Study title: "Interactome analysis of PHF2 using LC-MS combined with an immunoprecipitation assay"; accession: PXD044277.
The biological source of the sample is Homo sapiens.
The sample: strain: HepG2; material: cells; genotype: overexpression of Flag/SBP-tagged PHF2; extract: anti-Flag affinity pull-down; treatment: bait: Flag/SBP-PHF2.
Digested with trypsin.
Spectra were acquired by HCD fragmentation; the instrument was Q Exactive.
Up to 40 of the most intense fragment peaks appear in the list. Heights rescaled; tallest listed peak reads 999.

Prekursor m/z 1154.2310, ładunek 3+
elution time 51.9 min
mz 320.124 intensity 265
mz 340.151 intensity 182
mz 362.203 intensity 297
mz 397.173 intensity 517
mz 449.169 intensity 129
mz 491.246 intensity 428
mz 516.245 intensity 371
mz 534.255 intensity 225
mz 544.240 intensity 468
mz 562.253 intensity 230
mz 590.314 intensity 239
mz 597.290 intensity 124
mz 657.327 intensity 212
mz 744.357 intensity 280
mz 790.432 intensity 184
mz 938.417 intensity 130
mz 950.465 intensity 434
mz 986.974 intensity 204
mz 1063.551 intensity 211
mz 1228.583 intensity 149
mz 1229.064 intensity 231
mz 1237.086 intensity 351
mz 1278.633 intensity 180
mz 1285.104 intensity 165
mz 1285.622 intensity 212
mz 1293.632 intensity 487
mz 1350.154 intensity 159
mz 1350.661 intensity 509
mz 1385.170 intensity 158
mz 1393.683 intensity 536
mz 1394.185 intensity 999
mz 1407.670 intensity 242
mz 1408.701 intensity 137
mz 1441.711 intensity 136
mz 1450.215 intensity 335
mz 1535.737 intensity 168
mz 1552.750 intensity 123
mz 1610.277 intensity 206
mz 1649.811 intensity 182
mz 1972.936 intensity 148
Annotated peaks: 362.203 [y3+], 491.246 [y4+], 590.314 [y5+], 790.432 [y7+], 950.465 [y8+], 1063.551 [y9+], 1278.633 [y11+], 1407.670 [y12+], 1535.737 [y13+], 1237.086 [y20++], 1293.632 [y21++], 1350.154 [y22++], 1393.683 [y23++], 1450.215 [y24++], 562.253 [b5+], 1228.583 [y20-NH3++], 1285.104 [y21-NH3++], 1385.170 [y23-NH3++], 1441.711 [y24-NH3++], 340.151 [b3-H2O+], 397.173 [b4-H2O+], 544.240 [b5-H2O+], 657.327 [b6-H2O+], 744.357 [b7-H2O+], 534.255 [a5+], 320.124 [internal DGF], 1394.185 [y23++ M+1]
Sequence: ELDGFLSILC[Carbamidomethyl]NNLH[Carbamidomethyl]ELQENTIC[Carbamidomethyl]SLVESQK
Confidence in the match: low
Alternative assignments: ELDGFLSILC[Carbamidomethyl]NNLHE[Carbamidomethyl]LQENTIC[Carbamidomethyl]SLVESQK, very low
The peaks do not settle the modification site.
Neutral mass: 3459.671 Da